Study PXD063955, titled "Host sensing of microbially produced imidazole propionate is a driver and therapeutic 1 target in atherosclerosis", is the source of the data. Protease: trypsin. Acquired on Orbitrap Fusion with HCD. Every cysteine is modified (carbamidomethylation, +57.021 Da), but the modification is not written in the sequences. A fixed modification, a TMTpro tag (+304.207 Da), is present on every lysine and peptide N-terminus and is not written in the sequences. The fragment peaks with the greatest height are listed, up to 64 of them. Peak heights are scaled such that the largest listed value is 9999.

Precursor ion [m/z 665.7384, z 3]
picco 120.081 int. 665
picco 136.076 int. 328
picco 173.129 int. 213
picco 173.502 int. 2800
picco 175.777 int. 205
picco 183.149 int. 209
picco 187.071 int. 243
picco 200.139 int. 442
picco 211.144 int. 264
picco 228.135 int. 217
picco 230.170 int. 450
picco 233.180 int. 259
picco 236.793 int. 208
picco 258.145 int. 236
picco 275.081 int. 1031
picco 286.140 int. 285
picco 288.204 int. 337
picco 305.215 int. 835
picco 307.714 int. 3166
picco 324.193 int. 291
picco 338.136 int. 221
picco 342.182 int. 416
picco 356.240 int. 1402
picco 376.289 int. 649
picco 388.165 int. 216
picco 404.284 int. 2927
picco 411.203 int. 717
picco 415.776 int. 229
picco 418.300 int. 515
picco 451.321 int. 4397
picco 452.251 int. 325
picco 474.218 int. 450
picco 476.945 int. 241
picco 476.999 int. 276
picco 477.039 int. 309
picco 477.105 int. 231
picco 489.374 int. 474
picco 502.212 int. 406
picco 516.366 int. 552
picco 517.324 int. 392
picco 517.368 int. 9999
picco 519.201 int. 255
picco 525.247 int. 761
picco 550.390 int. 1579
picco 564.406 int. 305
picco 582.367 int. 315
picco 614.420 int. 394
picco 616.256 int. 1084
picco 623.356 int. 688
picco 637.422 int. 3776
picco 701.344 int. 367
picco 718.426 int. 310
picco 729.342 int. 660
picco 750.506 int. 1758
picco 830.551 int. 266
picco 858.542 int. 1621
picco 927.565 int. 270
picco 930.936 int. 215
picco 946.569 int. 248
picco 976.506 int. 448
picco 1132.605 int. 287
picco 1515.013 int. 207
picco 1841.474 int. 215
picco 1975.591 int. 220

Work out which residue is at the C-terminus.
Lysine, symbol K.

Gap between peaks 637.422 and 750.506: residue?
Gap of 113.084 observed, consistent with residue mass 113.084 for leucine or isoleucine (L/I).

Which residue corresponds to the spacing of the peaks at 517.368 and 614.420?
The distance between the peaks is 97.052, which fits the residue mass of proline (P), 97.053.

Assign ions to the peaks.
517.368 [b2]; 451.321 [y1]; 637.422 [y3]; 404.284 [b1]; 750.506 [y4]; 858.542 [b5]; 550.390 [y2]; 616.256 [int. PPFCN]; 275.081 [int. CN]; 305.215 [cleaved tag]; 120.081 [F immonium]; 729.342 [int. PPFCNL]; 376.289 [a1]; 489.374 [a2]; 200.139 [int. NL-CO]; 342.182 [int. PPF]; 502.212 [int. PPFC]; 614.420 [b3]; 830.551 [a5]; 211.144 [int. IP]; 519.201 [int. PFCN]; 228.135 [int. NL]; 388.165 [int. CNL]; 183.149 [int. IP-CO]

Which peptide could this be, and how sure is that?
{"VIPPFCNLLSVK": 0.99}